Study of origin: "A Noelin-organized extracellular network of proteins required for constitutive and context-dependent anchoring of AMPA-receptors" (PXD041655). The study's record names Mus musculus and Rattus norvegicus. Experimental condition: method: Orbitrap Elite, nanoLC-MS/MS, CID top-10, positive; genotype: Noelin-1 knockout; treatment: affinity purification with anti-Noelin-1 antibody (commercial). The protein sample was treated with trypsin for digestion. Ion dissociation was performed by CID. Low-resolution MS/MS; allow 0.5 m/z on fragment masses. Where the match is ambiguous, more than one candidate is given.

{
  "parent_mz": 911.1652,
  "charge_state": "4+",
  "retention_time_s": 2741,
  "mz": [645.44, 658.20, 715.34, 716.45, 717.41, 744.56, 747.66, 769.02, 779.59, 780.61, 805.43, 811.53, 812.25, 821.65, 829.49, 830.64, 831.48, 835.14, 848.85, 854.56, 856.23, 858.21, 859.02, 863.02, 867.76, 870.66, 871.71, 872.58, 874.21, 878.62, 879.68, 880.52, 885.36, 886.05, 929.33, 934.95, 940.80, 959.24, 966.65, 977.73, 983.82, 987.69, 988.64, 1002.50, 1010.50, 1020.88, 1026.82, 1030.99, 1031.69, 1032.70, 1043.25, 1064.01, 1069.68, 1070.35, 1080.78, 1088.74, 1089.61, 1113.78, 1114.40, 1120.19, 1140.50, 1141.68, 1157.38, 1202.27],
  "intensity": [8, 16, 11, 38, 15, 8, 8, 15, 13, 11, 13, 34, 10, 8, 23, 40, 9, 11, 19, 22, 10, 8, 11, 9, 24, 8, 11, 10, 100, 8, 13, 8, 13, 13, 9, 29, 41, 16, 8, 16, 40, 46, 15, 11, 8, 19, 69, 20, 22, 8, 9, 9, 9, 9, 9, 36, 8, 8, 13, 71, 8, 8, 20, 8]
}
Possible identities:
1. GVQC[Trioxidation]EEEEEEKKDSGVASTEDSSSSHITAAALAAK [75%]
Measured neutral mass: 3640.632 Da
Matched peaks:
716.45	y8
717.41	y8 M+1
811.53	y25³⁺ or y9-H2O
821.65	y17-H2O²⁺
829.49	y9
830.64	y17²⁺
874.21	y18²⁺
940.80	y28³⁺
959.24	y20²⁺
966.65	y10
983.82	y29³⁺
987.69	y21²⁺
1026.82	y30³⁺
1030.99	y22²⁺
1088.74	y23²⁺
1120.19	y32³⁺
1140.50	y12